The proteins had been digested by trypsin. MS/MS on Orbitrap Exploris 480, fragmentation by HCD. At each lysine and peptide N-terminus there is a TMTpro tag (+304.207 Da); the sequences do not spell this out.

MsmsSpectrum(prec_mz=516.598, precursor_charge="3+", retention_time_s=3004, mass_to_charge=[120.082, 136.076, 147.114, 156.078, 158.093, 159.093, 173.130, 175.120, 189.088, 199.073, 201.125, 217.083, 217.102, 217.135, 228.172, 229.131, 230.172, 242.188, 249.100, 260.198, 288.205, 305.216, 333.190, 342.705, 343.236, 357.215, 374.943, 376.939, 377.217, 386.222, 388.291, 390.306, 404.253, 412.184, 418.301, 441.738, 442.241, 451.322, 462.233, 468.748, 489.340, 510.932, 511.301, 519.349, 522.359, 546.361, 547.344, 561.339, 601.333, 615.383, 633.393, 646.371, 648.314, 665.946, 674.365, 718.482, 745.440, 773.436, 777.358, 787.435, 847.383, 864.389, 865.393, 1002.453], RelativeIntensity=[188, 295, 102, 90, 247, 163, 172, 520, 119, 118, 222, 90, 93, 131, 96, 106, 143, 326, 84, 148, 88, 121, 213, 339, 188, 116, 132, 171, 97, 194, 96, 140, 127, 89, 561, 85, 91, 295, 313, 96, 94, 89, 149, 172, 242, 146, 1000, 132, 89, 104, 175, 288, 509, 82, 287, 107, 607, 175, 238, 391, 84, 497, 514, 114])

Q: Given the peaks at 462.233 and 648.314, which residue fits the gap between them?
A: For a gap of 186.081, the match is tryptophan (W), with residue mass 186.079.

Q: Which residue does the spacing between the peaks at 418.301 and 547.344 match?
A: The gap equals 129.043 and corresponds to glutamate (E), which has a residue mass of 129.043.

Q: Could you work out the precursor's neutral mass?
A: 1546.772 Da, from (m/z − 1.00728) × 3.

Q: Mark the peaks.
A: y1-NH3 (158.093), W immonium (159.093), y1 (175.120), internal SE-CO (189.088), internal SE-H2O (199.073), internal SE (217.083), y2-NH3 (229.131), intact tag (305.216), y3 (333.190), b3++ (342.705), b4-H2O++ (377.217), b4++ (386.222), a1 (390.306), b1 (418.301), b5-H2O++ (441.738), b5-H2O++ isotope (442.241), y4 (462.233), a2 (519.349), b2 (547.344), y5 (648.314), y6 (777.358), y7 (864.389), y7 isotope (865.393)

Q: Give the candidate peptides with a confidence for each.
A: LEHSEWESAR
Assignment confidence: very high

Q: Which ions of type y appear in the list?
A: y1, y3, y4, y5, y6 and y7.

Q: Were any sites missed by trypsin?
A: None were missed.